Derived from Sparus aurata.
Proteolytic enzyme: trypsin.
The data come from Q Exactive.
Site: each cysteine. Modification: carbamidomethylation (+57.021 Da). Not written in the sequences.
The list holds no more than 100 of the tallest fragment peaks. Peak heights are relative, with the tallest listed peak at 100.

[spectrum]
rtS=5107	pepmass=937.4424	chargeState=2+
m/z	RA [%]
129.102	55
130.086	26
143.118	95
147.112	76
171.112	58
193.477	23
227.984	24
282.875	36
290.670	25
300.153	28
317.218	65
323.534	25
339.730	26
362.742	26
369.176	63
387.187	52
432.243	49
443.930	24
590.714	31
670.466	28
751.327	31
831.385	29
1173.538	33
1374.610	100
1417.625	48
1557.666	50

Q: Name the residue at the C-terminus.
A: That is lysine (K).

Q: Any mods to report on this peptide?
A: No, there is none to report.

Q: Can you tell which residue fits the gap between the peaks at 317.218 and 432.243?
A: Measured gap 115.025 versus residue mass 115.027: a match to aspartate (D).

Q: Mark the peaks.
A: {"129.10": "y1-H2O", "130.09": "y1-NH3", "143.12": "a2", "147.11": "y1", "171.11": "b2", "300.15": "b3", "317.22": "y3", "369.18": "b4-H2O", "387.19": "b4", "432.24": "y4", "831.39": "b8-NH3", "1173.54": "y9", "1374.61": "y11", "1557.67": "b13"}

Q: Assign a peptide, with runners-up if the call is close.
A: GLESISNFYCRDDGLK (almost certain)